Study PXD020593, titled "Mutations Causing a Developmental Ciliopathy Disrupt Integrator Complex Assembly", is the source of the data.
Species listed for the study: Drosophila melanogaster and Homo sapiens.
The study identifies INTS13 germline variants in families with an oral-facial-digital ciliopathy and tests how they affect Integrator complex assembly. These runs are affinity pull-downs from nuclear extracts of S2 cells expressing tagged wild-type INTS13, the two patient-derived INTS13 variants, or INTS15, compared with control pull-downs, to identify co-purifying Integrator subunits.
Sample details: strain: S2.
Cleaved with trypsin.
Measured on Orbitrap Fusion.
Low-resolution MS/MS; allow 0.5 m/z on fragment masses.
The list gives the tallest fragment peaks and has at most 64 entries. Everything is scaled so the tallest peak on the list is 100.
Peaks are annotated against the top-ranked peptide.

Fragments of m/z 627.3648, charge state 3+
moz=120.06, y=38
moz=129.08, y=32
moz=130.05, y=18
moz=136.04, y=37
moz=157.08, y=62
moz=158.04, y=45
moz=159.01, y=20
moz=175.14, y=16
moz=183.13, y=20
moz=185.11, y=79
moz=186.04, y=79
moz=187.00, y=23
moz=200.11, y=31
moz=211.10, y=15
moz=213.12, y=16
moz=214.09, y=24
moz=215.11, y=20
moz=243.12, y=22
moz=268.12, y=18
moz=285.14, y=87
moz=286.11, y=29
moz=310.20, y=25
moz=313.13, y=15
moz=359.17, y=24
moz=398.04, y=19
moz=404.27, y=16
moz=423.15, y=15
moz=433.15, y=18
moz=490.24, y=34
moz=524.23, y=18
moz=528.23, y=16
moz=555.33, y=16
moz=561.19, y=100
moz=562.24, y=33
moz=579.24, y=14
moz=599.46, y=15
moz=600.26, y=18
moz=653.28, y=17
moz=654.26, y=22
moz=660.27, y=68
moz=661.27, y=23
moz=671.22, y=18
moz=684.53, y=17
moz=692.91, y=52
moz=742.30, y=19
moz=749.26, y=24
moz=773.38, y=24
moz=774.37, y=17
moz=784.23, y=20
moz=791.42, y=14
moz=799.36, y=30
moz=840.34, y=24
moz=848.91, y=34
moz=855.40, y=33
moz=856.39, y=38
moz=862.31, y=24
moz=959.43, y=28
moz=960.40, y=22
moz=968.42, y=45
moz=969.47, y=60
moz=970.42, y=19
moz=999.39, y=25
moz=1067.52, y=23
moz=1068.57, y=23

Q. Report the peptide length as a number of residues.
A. Length: 18 residues.

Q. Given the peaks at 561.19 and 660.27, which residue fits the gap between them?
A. Spacing 99.08 -> valine (V), residue mass 99.07.

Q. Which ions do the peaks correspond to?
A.
175.14  y1 +R
359.17  y3 +IA
490.24  y4 +M
561.19  y5 +A
660.27  y6 +V
773.38  y7 +L
959.43  y9 +GE
791.42  y15++
186.04  b2 +GK
157.08  y1-H2O
562.24  y5 iso1
661.27  y6 iso1
960.40  y9 iso1

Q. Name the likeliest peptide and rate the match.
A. GKLPIVNQAGELVAMIAR - 99%

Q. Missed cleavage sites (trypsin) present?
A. Missed cleavages: 1; C-terminal to K2.

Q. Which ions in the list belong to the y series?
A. y1, y3, y4, y5, y6, y7, y9 and y15.

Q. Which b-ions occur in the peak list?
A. b2.